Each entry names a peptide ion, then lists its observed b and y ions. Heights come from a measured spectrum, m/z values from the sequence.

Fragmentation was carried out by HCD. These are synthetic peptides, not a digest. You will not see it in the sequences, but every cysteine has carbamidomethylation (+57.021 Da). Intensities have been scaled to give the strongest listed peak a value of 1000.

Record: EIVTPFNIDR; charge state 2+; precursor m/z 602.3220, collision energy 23
175.119|10 "y1", 243.134|250 "b2", 290.146|20 "y2", 342.202|140 "b3", 381.201|300 "y6++", 403.230|20 "y3", 431.725|210 "y7++", 443.250|130 "b4", 481.259|50 "y8++", 517.273|30 "y4",
664.341|30 "y5", 761.394|1000 "y6", 862.442|420 "y7", 961.510|370 "y8"

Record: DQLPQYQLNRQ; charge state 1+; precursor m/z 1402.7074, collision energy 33
244.093|120 "b2", 303.178|60 "y2", 357.177|90 "b3", 417.220|50 "y3", 454.230|20 "b4", 530.305|60 "y4", 582.288|40 "b5", 658.363|70 "y5", 745.352|90 "b6", 821.426|60 "y6",
873.410|60 "b7", 949.485|10 "y7", 986.494|50 "b8", 1046.538|150 "y8", 1159.622|120 "y9", 1256.638|110 "b10", 1287.680|1000 "y10"

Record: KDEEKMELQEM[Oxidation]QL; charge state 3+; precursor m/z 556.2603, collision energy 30
132.102|552 "y1", 244.129|138 "b2", 260.160|149 "y2", 373.172|126 "b3", 381.179|103 "b6++", 407.196|57 "y3", 445.700|138 "b7++", 502.242|391 "b8++", 566.271|460 "b9++", 630.309|207 "b5",
630.792|1000 "b10++", 664.297|103 "y5", 704.310|816 "b11++", 761.350|92 "b6", 768.339|345 "b12++", 890.392|126 "b7", 1003.477|161 "b8", 1131.535|69 "b9", 1260.578|46 "b10"

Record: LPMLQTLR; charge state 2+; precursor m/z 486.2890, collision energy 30
175.119|40 "y1", 211.144|80 "b2", 288.203|20 "y2", 342.185|60 "b3", 381.221|10 "y6++", 389.251|60 "y3", 429.747|1000 "y7++", 455.269|10 "b4", 517.309|190 "y4", 630.393|430 "y5",
761.434|500 "y6", 858.487|240 "y7"

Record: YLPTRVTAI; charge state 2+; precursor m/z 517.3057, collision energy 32
132.102|60 "y1", 203.139|20 "y2", 277.155|60 "b2", 379.232|290 "y7++", 559.356|20 "y5", 660.404|80 "y6", 757.457|1000 "y7", 831.472|10 "b7", 870.541|10 "y8", 902.509|10 "b8"